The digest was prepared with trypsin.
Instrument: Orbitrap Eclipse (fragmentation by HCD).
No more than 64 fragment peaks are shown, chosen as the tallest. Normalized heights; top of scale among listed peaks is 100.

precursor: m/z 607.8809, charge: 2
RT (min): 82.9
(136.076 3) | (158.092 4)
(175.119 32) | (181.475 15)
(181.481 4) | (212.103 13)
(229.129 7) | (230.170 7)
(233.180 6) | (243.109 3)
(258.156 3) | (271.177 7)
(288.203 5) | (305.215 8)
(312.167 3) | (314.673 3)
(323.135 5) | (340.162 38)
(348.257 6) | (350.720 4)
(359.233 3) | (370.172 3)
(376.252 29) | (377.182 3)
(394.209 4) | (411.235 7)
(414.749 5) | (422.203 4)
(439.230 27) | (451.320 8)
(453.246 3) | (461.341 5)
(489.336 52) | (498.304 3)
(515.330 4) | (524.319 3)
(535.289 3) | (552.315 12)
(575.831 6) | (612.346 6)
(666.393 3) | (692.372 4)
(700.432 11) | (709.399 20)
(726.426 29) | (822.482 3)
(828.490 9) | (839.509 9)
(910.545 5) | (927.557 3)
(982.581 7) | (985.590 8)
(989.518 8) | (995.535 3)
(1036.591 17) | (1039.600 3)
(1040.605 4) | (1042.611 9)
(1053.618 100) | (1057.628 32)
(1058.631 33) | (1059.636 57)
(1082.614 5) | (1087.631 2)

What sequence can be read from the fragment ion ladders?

For the precursor at m/z 607.8809 in charge state 2+, the neutral mass is 1213.747 Da.

y ions in order from the C-terminus, measured from water plus a proton (19.018):
y1 175.119: +156.101 = R
y2 288.203: +113.084 = L/I
y4 515.330: +227.127 = a gap, perhaps A + R, or L/I + N, or Q + V
y6 726.426: +211.096 = a gap, perhaps N + P
y7 839.509: +113.083 = L/I
The last y ion falls 375.25 short of MH+, which corresponds to A with the terminal +304.21

From the N-terminus, the b series, with one proton (1.007) as its origin:
b1 376.252: +375.245 = A with the terminal +304.21
b2 489.336: +113.084 = L/I
b4 700.432: +211.096 = a gap, perhaps N + P
b5 828.490: +128.058 = Q
b6 927.557: +99.067 = V
Last b -> MH+ - H2O (whole peptide): 269.19 = a gap, perhaps L/I + R

Reading, N- to C-terminus: [+304.2071]-AL[211.096]QVLR (unresolved stretches are given as masses). Each L may be isoleucine.

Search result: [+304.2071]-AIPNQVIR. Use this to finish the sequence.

211.096: PN, 211.096 by calculation
Its calculated mass is 1213.747 Da, and the precursor gives 1213.747.

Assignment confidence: secure
Fragment assignments:
y1-NH3 158.09
y1 175.12
y2-NH3 271.18
y2 288.20
tag ion 305.22
internal-PNQ 340.16
a1 348.26
b1 376.25
internal-PNQV 439.23
internal-IPNQ 453.25
a2 461.34
b2 489.34
y4-NH3 498.30
y4 515.33
internal-PNQVI 552.32
y5-NH3 612.35
b4 700.43
y6-NH3 709.40
y6 726.43
y7-NH3 822.48
b5 828.49
y7 839.51
b6 927.56